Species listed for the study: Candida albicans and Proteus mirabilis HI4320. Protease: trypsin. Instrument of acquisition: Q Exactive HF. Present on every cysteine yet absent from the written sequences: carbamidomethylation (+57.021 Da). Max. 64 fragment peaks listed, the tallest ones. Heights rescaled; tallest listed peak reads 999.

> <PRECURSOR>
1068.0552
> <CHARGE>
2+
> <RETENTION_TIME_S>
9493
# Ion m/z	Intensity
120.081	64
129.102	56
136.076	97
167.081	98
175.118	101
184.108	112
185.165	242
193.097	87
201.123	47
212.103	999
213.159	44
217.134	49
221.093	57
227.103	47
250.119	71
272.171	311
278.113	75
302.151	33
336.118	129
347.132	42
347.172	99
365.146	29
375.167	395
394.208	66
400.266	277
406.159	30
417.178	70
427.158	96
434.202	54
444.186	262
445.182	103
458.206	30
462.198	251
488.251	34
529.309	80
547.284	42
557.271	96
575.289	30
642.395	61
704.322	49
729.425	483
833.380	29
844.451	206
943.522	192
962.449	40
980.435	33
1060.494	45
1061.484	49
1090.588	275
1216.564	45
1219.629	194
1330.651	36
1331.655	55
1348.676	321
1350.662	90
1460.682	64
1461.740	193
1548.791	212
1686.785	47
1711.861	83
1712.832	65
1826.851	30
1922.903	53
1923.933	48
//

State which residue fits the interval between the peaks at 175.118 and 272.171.
The spacing comes out at 97.053. That corresponds to proline (P), residue mass 97.053.

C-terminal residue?
R, that is, arginine.

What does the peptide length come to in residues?
18 residues long.

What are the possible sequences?
LVPNYSIEEFVDSLEKPR - 99%

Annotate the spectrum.
120.081 (immonium F), 136.076 (immonium Y), 175.118 (y(1)), 184.108 (int. PN-28), 185.165 (a(2)), 201.123 (int. SI), 212.103 (int. PN), 213.159 (b(2)), 250.119 (int. NY-28), 272.171 (y(2)), 278.113 (int. NY), 347.132 (int. NYS-18), 365.146 (int. NYS), 375.167 (int. PNY), 400.266 (y(3)), 406.159 (int. EEF), 462.198 (int. PNYS), 529.309 (y(4)), 642.395 (y(5)), 704.322 (int. PNYSIE), 729.425 (y(6)), 844.451 (y(7)), 943.522 (y(8)), 1090.588 (y(9)), 1219.629 (y(10)), 1330.651 (y(11)-18), 1331.655 (y(11)-17), 1348.676 (y(11)), 1548.791 (y(13)), 1711.861 (y(14))

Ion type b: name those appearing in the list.
b2.

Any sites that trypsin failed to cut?
Count: 0.

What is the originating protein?
6-phosphogluconate dehydrogenase, decarboxylating (gnd, B4ESZ4, Proteus mirabilis), residues 51 to 68.